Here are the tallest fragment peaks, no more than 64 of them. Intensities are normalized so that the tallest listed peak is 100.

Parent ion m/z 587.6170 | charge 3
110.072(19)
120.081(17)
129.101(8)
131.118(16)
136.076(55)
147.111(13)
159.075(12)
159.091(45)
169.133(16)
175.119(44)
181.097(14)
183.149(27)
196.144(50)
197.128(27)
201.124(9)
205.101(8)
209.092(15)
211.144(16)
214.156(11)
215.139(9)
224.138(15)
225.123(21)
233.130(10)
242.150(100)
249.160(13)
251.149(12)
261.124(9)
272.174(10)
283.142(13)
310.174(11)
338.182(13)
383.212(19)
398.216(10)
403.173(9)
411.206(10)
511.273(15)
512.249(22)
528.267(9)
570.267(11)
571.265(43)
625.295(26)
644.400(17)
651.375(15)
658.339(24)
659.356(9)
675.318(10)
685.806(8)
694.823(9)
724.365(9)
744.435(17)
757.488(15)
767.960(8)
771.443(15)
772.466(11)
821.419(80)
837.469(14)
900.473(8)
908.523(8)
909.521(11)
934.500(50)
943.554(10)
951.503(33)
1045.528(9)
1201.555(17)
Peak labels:
175.12,y1 +R
383.21,y3 +HA
511.27,y4 +Q
658.34,y5 +F
900.47,y7 +EL
1201.56,y10 +GDE
261.12,b2 +YP
685.81,y11-NH3(2+)
233.13,a2
110.07,immonium H
120.08,immonium F
136.08,immonium Y
159.09,immonium W
ID: YPLWGDEELFQHAR 0.99
Chemical formula: C82H113N21O23
Matched intensity: 23%
Bond coverage: 7 of 13
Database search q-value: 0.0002
Neutral mass: 1759.829 Da
Apparently also in the isolation window: LQLPVWEYK/2 at m/z 588.33, with y1 147.11, b2 242.15, y2 310.17, y4 625.30, y5 724.37, y6 821.42, y7 934.50

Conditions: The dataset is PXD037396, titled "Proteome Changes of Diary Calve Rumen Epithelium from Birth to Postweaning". Sample origin: Bos taurus. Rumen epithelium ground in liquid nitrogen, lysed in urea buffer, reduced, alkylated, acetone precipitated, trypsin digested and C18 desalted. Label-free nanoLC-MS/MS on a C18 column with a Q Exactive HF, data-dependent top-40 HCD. Experimental condition: strain: Holstein; material: rumen epithelium. The peptides come from proteins digested with trypsin. Setup: Q Exactive HF, HCD.